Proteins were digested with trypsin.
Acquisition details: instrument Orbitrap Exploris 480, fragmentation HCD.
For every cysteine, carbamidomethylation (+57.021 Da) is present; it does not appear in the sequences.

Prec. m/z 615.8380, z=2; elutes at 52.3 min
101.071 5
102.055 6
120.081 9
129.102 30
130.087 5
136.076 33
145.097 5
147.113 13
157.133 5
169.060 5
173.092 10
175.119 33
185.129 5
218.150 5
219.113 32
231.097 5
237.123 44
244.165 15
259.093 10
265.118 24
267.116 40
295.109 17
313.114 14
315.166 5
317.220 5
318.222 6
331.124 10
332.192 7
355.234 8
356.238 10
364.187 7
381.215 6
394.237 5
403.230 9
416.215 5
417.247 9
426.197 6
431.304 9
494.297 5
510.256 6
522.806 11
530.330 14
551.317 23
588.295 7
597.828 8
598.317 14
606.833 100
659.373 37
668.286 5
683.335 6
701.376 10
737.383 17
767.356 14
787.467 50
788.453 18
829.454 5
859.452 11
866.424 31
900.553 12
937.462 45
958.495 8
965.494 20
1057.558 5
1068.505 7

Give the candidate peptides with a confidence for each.
EGGSIKEILER
Reliability: 99%

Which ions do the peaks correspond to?
mz,ion
102.055,a1
169.060,b2-18
175.119,y1
313.114,b4-18
315.166,int GGSI
331.124,b4
394.237,y6(2+)
417.247,y3
426.197,b5-18
494.297,y8(2+)
522.806,y9(2+)
530.330,y4
551.317,y10(2+)
606.833,parent-18(2+)
659.373,y5
683.335,b7-18
787.467,y6
900.553,y7
Looks chimeric with: YMAEGAVEYAK (2+), giving y1 147.113, y2 218.150, b2 295.109, y3 381.215, y4 510.256, y7 737.383, y8 866.424, y9 937.462, y10 1068.505